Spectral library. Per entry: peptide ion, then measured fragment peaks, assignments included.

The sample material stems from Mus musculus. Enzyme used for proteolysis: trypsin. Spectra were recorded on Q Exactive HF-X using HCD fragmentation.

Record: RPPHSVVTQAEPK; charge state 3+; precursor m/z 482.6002
110.072[22] imm. H
120.081[65]
129.102[40] y1-H2O
130.087[19] y1-NH3
147.113[29] y1
191.118[100]
215.095[7]
219.113[32]
244.166[25] y2
244.641[7] b4++
279.151[11] b5-H2O++
288.160[11] b5++
301.131[7]
328.687[5] b6-H2O++
369.189[17]
374.221[27]
387.225[5] b7++
431.261[19]
447.756[25]
511.276[3]
514.264[6]
557.287[4] b5-H2O
559.359[13]
575.309[4] b5
601.327[10]
640.319[4]
660.401[19]
673.355[7] y6
694.388[4]
729.421[7]
737.367[19]
747.435[76]
772.420[6] y7
819.434[2]
894.507[4]
958.514[3] y9
961.342[2]
Probability: 99%

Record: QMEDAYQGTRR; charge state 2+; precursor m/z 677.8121
110.072[5]
112.087[7] imm. R-NH3
129.102[19]
167.081[5]
175.119[37] y1
184.108[6]
204.133[3]
232.113[4] a2
234.145[4]
246.090[3]
260.106[4] b2
271.175[3]
332.127[9]
347.227[5]
371.135[2] b3-H2O
372.130[5]
389.146[2] b3
390.144[3]
415.231[5]
426.227[43] y7++
472.261[7] y4-NH3
483.740[8] y8++
487.150[7] b4-NH3
549.316[6]
558.187[5] b5-NH3
578.841[4]
590.753[2] b10++
592.824[2]
593.318[2]
668.806[62] parent-H2O++
669.302[100] parent-NH3++
746.419[1]
763.377[4] y6-NH3
780.399[2] y6
780.859[1]
810.408[2]
834.419[4] y7-NH3
851.450[4] y7
852.438[1]
863.419[1]
899.415[1]
907.432[1]
908.450[5]
949.441[3] y8-NH3
966.466[2] y8
1035.481[1]
1069.510[1]
1078.493[4] y9-NH3
1086.458[1]
1095.519[2] y9
1162.484[2] b10-H2O
1180.498[4] b10
1181.481[4]
1198.500[2]
1209.522[1] y10-NH3
1222.416[2]
Probability: 99%

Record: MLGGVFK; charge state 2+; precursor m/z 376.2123
56.050[20]
61.011[6]
72.081[56] imm. V
74.061[6]
84.081[12] imm. K-NH3
86.097[39] imm. L/I
104.053[80] imm. M
120.081[31] imm. F
129.102[23] y1-H2O
147.113[23] y1
172.115[42]
173.129[27]
201.124[11]
214.119[23] int GGV
217.137[100] a2
288.203[47]
294.181[40] y2
327.203[5] int LGGV
333.191[5]
361.188[4] int GGVF
393.250[3] y3
403.230[6]
446.277[3]
450.271[3] y4
457.234[1]
474.268[1]
489.285[1]
507.293[44] y5
550.298[12]
566.340[2]
587.354[2]
620.377[22] y6
630.364[2]
651.346[10]
Probability: 99%